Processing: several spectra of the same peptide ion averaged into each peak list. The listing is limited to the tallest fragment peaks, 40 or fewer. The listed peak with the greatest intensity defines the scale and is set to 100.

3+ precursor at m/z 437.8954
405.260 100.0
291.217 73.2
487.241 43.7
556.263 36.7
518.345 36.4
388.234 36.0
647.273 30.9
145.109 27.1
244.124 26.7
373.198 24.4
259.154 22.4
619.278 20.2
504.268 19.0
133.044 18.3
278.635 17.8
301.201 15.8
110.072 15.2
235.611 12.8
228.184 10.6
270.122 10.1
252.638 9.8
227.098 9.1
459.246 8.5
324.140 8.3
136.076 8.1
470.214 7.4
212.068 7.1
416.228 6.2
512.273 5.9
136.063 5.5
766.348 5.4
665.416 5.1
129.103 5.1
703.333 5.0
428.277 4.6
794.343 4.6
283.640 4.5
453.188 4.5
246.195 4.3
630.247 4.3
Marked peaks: y1 +K[+144.1021] at 291.217, y2 +N at 405.260, y3 +I at 518.345, y4 +F at 665.416, b1 +[+144.1021]-N at 259.154, b2 +N at 373.198, b3 +N at 487.241, b4 +C[+57.0215] at 647.273, b5 +F at 794.343, y2-NH3 at 388.234, b3-NH3 at 470.214, b4-NH3 at 630.247, a3 at 459.246, a4 at 619.278, a5 at 766.348, Imm-C(cam) at 133.044, whole tag at 145.109
Top candidate: [+144.1021]-NNNC[+57.0215]FINK[+144.1021]
Conf.: near certain
PTMs: an iTRAQ 4-plex tag on the N-terminus, carbamidomethylation on C4 and an iTRAQ 4-plex tag on K8 | Molecular formula: C50[13C]6H90N16[15N]2O16S | Calculated monoisotopic mass: 1310.6645 Da | Bonds covered: 7 of 7 | Residues the ladder does not order: none

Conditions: The biological source of the sample is Plasmodium falciparum. Tandem mass spectra were obtained by HCD.